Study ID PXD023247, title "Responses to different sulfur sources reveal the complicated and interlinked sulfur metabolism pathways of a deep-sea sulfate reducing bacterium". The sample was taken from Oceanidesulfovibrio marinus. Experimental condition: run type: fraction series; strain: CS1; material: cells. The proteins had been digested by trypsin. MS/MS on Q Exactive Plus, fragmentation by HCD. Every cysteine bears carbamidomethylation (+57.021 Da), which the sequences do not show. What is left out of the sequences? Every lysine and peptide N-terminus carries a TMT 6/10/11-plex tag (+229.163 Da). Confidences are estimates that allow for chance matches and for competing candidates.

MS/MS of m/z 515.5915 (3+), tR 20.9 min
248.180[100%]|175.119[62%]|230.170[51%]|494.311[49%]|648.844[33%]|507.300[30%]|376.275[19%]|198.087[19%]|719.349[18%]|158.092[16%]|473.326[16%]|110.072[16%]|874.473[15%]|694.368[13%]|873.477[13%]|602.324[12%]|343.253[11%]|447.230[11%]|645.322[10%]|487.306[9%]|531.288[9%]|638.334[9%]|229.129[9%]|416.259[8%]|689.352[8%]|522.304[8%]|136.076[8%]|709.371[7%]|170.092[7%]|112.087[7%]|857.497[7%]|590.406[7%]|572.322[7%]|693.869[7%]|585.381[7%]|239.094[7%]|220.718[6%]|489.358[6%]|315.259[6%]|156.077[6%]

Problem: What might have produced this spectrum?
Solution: ASYSASM[Oxidation]ADAVAR, probability 0.99

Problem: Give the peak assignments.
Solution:
  112.087 imm(R-17)
  136.076 imm(Y)
  158.092 y1-17
  175.119 y1
  229.129 y2-17
  230.170 cleaved tag
  416.259 y4
  531.288 y5
  602.324 y6
  638.334 b4
  709.371 b5

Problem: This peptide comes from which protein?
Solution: Glycine betaine/L-proline ABC transporter substrate-binding protein ProX (proX, A0A6P1ZF96), residues 188 to 200.

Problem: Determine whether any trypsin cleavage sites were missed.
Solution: Missed cleavages: none.

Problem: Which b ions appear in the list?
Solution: b4 and b5.